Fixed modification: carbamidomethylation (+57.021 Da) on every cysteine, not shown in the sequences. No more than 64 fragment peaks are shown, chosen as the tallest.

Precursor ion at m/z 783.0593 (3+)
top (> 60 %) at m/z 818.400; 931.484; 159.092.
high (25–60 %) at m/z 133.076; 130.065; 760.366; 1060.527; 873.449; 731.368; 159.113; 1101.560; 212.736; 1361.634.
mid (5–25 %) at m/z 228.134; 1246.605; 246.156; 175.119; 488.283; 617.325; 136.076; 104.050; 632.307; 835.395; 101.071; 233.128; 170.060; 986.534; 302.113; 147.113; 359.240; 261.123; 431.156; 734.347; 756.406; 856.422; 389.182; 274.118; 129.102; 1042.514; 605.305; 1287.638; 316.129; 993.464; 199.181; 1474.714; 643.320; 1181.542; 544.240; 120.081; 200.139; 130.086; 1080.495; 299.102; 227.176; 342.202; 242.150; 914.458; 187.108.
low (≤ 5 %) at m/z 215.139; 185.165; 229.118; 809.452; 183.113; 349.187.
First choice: M[+15.9949]KENLQILDWELSNEEIAR
Estimated probability: 0.99
Chemical formula: C101H163N27O35S
Calculated mass: 2346.1526 Da
Matched intensity: 68%
Backbone bonds with an ion: 14 of 18
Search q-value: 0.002
Peaks accounted for: 818.400 -> y7, 931.484 -> y8, 159.092 -> imm(W), 760.366 -> b6, 1060.527 -> y9, 873.449 -> b7, 731.368 -> y6, 1101.560 -> b9, 1361.634 -> y11, 228.134 -> int. NL, 1246.605 -> y10, 246.156 -> y2, 175.119 -> y1, 488.283 -> y4, 617.325 -> y5, 632.307 -> b5, 101.071 -> imm(Q), 986.534 -> b8, 302.113 -> int. DW, 359.240 -> y3, 431.156 -> int. DWE, 856.422 -> b7-17, 274.118 -> int. DW-28, 1042.514 -> y9-18, 1287.638 -> b10, 316.129 -> int. WE, 199.181 -> int. IL-28, 1474.714 -> y12, 544.240 -> int. LDWE, 200.139 -> int. NL-28, 227.176 -> int. IL, 342.202 -> int. ILD, 242.150 -> int. LQ, 914.458 -> y8-17, 229.118 -> int. LD, 809.452 -> b7-64

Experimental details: organism=Nicotiana benthamiana. Sample details: material: leaf; extract: streptavidin-enriched biotinylated proteins; treatment: biotin labelling; method: Q Exactive HF, top7; pooled peak list. Enzyme: trypsin. These are deconvoluted peaks, so an ion of higher charge, the precursor included, can appear at its 1+ m/z.